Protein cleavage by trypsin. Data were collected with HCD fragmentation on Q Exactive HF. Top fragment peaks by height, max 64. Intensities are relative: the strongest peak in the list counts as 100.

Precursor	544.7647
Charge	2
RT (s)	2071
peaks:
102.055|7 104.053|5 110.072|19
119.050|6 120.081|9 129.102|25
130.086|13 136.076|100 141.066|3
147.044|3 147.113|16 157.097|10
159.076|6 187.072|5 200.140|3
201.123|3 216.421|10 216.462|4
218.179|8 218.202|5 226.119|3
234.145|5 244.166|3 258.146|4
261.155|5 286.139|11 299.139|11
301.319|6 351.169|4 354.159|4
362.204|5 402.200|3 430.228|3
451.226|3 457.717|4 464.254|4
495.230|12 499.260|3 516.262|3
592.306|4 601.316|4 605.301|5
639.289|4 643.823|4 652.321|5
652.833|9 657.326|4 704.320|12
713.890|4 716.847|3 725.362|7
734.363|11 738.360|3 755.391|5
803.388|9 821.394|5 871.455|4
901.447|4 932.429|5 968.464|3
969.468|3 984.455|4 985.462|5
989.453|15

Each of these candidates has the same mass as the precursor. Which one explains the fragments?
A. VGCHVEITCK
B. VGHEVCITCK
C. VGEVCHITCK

C

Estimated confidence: very strong, 99%
Assigned peaks:
a2 129.102
imm H 110.072
y1 147.113
y9 989.453
y1-NH3 130.086
y6 704.320
y9^2+ 495.230
b3 286.139
b2 157.097
y7 803.388
imm E 102.055
y8 932.429
b8-H2O 821.394
y3 351.169
y8-H2O^2+ 457.717
int CHI 354.159
a3 258.146
y4 464.254
y5 601.316
y7^2+ 402.200
b7 738.360